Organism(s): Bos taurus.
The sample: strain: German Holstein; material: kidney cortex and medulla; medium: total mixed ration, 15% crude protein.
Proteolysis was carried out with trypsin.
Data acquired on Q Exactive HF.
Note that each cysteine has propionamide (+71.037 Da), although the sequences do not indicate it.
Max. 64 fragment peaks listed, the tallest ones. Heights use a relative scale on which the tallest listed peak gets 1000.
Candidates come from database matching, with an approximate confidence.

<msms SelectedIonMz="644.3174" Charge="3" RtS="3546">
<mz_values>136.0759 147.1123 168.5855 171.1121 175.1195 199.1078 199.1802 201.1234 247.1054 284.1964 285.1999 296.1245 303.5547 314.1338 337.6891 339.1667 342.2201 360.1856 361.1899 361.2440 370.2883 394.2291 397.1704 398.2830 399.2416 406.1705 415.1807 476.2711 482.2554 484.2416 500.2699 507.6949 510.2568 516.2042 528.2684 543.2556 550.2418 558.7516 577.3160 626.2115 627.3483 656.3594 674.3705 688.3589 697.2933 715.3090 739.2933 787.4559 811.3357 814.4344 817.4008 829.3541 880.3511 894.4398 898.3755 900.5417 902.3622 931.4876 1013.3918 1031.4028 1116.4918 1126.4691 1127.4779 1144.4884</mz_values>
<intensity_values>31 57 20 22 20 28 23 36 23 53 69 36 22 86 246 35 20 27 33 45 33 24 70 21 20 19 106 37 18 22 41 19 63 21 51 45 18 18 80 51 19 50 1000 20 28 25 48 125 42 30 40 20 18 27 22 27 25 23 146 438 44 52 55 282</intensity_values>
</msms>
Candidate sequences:
1. EYLHGDNSDIIPTDTIK, 0.99
Elemental formula: C84H131N21O31 | Explained intensity: 77% | Cleavages seen: 10 of 16 | Source protein: Uricase (UOX, Q3MHG7) | Location: 56-72 | Protein's organism: Bos taurus | Neutral mass: 1929.930 Da | Residues whose order the peaks leave open: E1-H4, G5-D6, S8-D9, T15-I16
Annotated peaks: immonium Y (136.0759); y1 (147.1123); int PT-CO (171.1121); int PT (199.1078); int PTD-H2O (296.1245); int PTD (314.1338); y6++ (337.6891); y3 (361.2440); y7++ (394.2291); b7-H2O++ (406.1705); b7++ (415.1807); y4 (476.2711); b9-NH3++ (507.6949); b9++ (516.2042); int PTDTI (528.2684); b4 (543.2556); y5 (577.3160); y6-H2O (656.3594); y6 (674.3705); b6-H2O (697.2933); b6 (715.3090); y7 (787.4559); b7-H2O (811.3357); b7 (829.3541); b8-H2O (898.3755); y8 (900.5417); b9-H2O (1013.3918); b9 (1031.4028); a10 (1116.4918); b10-H2O (1126.4691); b10-H2O isotope (1127.4779); b10 (1144.4884)